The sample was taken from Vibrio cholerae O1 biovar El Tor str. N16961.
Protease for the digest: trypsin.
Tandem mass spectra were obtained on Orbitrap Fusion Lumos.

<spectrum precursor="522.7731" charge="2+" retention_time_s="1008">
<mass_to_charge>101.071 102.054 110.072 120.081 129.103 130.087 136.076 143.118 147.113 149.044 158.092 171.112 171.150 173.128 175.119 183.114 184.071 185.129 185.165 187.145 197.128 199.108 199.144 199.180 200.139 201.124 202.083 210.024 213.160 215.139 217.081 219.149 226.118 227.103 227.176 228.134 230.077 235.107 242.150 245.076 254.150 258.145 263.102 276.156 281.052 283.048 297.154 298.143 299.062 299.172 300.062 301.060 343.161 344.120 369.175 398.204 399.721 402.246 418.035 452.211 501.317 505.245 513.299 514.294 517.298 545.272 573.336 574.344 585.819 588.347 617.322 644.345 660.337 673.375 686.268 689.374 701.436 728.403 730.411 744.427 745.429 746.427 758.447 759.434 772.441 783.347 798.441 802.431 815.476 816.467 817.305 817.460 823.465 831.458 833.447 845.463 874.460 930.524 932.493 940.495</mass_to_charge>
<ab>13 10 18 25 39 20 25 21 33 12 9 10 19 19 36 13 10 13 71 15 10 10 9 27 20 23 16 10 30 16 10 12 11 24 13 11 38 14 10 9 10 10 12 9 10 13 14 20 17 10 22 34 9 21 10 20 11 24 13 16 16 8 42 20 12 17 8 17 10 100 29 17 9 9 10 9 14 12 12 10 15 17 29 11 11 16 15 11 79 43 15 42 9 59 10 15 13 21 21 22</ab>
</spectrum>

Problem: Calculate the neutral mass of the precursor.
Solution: M = (m/z − 1.00728) × 2 = 1043.532 Da.

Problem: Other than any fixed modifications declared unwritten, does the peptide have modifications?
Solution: Modifications to report: none.

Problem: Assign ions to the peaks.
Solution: y1 175.119, y3 402.246, y4 501.317, y5 588.347, y6 701.436, y7 758.447, y8 815.476, b2 230.077, b4 344.120, y1-NH3 158.092, y8-NH3 798.441, y8-NH3^2 399.721, a2 202.083, int GGI 228.134, int GIS 258.145, int DGGI 343.161

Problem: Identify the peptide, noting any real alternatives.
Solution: NDGGISVLNR
How sure: confident, 99%
Looks chimeric with: LVTIDNIQK [z=2] - y1 147.113, b2 213.160, y5 617.322, y6 730.411, y7 831.458, y8 930.524